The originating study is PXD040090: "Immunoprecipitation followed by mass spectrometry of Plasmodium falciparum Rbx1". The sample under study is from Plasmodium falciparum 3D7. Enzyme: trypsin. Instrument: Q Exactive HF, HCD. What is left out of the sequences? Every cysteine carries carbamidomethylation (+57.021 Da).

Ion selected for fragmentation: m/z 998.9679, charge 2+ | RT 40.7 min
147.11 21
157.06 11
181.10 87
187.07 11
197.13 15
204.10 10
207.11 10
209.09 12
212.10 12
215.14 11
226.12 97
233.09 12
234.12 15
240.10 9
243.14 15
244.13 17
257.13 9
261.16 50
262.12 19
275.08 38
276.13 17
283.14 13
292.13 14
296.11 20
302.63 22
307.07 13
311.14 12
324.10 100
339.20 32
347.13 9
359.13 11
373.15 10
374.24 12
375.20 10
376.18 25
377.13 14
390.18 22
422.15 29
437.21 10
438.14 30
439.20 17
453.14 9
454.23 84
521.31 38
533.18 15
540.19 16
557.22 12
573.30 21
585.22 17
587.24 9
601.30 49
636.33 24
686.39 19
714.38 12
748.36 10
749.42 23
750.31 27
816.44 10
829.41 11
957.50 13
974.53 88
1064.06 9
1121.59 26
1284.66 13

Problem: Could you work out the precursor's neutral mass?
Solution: M = (m/z − 1.00728) × 2 = 1995.921 Da.

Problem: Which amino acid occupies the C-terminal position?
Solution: K = lysine.

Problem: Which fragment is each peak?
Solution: 324.10 b2, 974.53 y8, 454.23 internal PQLD, 261.16 y2, 601.30 internal PQLDF, 521.31 y4, 339.20 internal PQL, 438.14 b3, 422.15 internal CNF, 1121.59 y9, 376.18 internal LDF, 636.33 y5, 749.42 y6, 390.18 internal NFQ, 147.11 y1, 296.11 a2, 439.20 internal FQY, 244.13 y2-NH3, 585.22 b4, 243.14 y2-H2O, 1284.66 y10, 957.50 y8-NH3, 714.38 internal PQLDFL, 374.24 y3, 557.22 a4, 375.20 internal FLN

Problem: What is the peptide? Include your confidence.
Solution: YCNFQYFPQLDFLNK
Assignment confidence: high
Lower-ranked matches: nothing close

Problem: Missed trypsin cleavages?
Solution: No.